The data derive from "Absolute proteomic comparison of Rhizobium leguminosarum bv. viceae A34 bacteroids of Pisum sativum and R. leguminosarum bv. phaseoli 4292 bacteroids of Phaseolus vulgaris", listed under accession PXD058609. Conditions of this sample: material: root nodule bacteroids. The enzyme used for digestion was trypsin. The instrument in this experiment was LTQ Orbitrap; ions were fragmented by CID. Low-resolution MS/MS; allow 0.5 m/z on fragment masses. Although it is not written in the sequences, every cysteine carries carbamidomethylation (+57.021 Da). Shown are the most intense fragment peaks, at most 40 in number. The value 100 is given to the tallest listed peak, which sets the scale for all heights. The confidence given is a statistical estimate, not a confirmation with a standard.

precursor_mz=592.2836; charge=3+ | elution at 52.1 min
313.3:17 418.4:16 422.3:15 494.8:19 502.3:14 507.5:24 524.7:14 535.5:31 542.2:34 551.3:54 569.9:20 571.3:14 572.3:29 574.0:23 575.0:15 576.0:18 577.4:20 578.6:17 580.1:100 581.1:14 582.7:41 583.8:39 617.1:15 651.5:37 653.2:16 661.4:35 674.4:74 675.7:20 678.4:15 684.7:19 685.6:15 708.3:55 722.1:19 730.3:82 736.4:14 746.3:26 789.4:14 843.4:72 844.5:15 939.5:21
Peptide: ADSTVASKEVLGDMSGAH
How sure: 0.90
Modified residues: none
Molecular formula: C72H119N21O29S
Calculated monoisotopic mass: 1773.8203 Da
Mass error: +4.9 ppm
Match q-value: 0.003
Protein match: 2,3-bisphosphoglycerate-dependent phosphoglycerate mutase (gpmA, B5ZWT2)
Position in protein: 194-211
Protein's organism: Rhizobium leguminosarum
Neutral mass: 1773.829 Da
Ions assigned:
502.3 → y5
617.1 → y6
674.4 → y7
572.3 → y11++
651.5 → y13++
494.8 → b10++
551.3 → b11++
580.1 → b12++
746.3 → b15++